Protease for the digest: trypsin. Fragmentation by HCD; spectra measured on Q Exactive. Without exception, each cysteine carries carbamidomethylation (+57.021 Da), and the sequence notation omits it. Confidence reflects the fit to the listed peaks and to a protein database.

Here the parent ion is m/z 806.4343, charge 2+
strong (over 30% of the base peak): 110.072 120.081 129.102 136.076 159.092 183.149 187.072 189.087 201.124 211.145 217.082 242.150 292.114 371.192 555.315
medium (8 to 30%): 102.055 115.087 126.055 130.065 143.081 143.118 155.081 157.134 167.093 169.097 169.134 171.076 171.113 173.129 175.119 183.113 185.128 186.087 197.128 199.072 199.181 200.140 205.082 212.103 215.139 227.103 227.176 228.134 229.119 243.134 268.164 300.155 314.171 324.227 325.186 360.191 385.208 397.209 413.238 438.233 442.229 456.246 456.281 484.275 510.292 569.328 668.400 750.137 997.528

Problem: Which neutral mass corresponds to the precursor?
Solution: 1610.854 Da [(m/z − 1.00728) × 2].

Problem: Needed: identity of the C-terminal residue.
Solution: That is glycine (G).

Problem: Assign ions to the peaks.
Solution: 102.055 = Imm-E; 115.087 = a2; 143.081 = b2; 187.072 = y2-H2O; 205.082 = y2; 242.150 = b3; 292.114 = y3; 300.155 = int. AVE; 314.171 = int. ELA; 324.227 = int. PIL; 325.186 = int. NPI; 371.192 = b4; 413.238 = int. AVEL; 456.281 = a5; 484.275 = b5; 555.315 = b6; 668.400 = b7; 997.528 = b11

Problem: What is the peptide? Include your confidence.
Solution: AAVELALGSANPILSEG
How sure: very high, 99%
Competing matches: n/a

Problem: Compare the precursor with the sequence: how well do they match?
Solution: Calculated m/z 806.4331 implies an error of +1.5 ppm.

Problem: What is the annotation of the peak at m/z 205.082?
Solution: Identity of m/z 205.082: y2 - the last 2 residues (EG), charge 1+.